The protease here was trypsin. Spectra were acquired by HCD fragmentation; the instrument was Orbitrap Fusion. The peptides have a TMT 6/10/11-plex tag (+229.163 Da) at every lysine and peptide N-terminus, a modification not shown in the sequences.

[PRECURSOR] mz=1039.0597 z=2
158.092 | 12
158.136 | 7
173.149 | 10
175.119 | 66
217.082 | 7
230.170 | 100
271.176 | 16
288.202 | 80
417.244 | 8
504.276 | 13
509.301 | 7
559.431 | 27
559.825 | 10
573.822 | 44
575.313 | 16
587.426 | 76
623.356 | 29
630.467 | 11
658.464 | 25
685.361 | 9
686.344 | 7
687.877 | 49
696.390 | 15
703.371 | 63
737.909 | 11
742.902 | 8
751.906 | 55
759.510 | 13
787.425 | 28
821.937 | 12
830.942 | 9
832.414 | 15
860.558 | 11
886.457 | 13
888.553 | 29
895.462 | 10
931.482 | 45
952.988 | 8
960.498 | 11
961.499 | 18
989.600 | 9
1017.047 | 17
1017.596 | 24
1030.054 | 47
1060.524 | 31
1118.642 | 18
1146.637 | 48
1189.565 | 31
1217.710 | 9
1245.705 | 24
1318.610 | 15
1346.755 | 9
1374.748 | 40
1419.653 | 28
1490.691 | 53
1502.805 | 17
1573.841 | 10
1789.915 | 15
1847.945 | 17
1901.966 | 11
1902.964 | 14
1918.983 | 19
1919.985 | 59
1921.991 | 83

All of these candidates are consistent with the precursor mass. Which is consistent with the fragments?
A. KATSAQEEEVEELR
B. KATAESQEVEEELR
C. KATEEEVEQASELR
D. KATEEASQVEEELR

C = KATEEEVEQASELR. Match counts for b and y ions: 12 for A, 12 for B, 30 for C and 16 for D.

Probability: 99%
Peaks accounted for: {"y1-NH3": 158.092, "y1": 175.119, "internal SE": 217.082, "intact tag": 230.170, "y2-NH3": 271.176, "y2": 288.202, "y3": 417.244, "y4": 504.276, "a1": 559.431, "y5": 575.313, "b1": 587.426, "b7++": 623.356, "a2": 630.467, "b2": 658.464, "y6-H2O": 685.361, "y6-NH3": 686.344, "b8++": 687.877, "y6": 703.371, "b9-H2O++": 742.902, "b9++": 751.906, "b3": 759.510, "b10++": 787.425, "b11-H2O++": 821.937, "b11++": 830.942, "y7": 832.414, "a4": 860.558, "b12-H2O++": 886.457, "b4": 888.553, "b12++": 895.462, "y8": 931.482, "a5": 989.600, "b5": 1017.596, "precursor-H2O++": 1030.054, "y9": 1060.524, "a6": 1118.642, "b6": 1146.637, "y10": 1189.565, "a7": 1217.710, "b7": 1245.705, "y11": 1318.610, "a8": 1346.755, "b8": 1374.748, "y12": 1419.653, "y13": 1490.691, "b9": 1502.805, "b10": 1573.841, "b12": 1789.915}